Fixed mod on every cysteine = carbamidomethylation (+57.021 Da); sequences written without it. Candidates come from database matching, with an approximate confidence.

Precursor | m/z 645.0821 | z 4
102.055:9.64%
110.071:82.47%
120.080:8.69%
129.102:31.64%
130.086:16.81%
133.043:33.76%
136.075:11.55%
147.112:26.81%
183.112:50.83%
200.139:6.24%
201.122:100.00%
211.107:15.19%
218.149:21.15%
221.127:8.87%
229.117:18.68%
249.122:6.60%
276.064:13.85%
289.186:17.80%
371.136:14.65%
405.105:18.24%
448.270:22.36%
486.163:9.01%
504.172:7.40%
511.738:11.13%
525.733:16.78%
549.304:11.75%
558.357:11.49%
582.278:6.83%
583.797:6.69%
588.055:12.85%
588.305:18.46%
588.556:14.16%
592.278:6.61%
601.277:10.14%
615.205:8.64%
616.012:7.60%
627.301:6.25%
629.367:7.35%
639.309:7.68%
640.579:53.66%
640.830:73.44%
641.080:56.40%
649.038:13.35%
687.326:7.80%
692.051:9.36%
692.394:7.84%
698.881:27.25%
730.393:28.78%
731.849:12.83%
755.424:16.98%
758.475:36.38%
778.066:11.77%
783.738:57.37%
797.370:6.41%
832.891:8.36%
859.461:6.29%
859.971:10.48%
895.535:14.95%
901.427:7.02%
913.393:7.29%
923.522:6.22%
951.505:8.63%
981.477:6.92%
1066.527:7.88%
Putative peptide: EVCDEVKAHLLADMAHISGLVAAK (prob. 99%)
Theoretical neutral mass: 2576.3091 Da
Precursor error: -3.8 ppm
Explained intensity: 83%
Bond coverage: 15 of 23
Protein's organism: Homo sapiens
Neutral mass: 2576.299 Da
Residues the ladder does not order: E1-V2, A8-H9, L11-D13, M14-A15, I17-S18, G19-V21
Fragment assignments: y1 = 147.112; y2 = 218.149; y3 = 289.186; y6 = 558.357; y8 = 758.475; y9 = 895.535; y9(2+) = 448.270; y11(2+) = 549.304; y14(2+) = 698.881; y15(2+) = 755.424; y17(2+) = 859.461; y18(2+) = 923.522; y18(3+) = 616.012; y19(3+) = 649.038; y20(3+) = 692.051; y21(3+) = 730.393; y22(3+) = 783.738; y22(4+) = 588.055; b2 = 229.117; b4 = 504.172; y1-18 = 129.102; y1-17 = 130.086; y2-18 = 200.139; b2-18 = 211.107; b3-18 = 371.136; b4-18 = 486.163; b5-18 = 615.205; b9-18(2+) = 525.733; b10-18(2+) = 582.278; b11-17(2+) = 639.309; b13-18(2+) = 731.849; b14-18(2+) = 797.370; b15-18(2+) = 832.891; b16-18(2+) = 901.427; a1 = 102.055; a2 = 201.122; p-18(4+) = 640.579; p-17(4+) = 640.830; int. CD = 276.064; int. CDE = 405.105; Imm-H = 110.071; Imm-C(cam) = 133.043; y22(4+) iso1 = 588.305; y22(4+) iso2 = 588.556; p-17(4+) iso1 = 641.080

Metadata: This one is from Homo sapiens. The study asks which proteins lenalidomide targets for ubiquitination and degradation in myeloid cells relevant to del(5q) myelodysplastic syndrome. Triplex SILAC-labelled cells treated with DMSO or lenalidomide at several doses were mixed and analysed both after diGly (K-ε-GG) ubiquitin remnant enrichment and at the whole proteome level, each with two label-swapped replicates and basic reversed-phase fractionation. The sample: extract: whole proteome; method: triplex SILAC (light/medium/heavy), basic reversed-phase fractionation, Q Exactive; silac mix: light lenalidomide 1 uM, medium lenalidomide 10 uM, heavy DMSO; fraction: 19. Proteins were proteolysed with trypsin. Fragmentation method: HCD.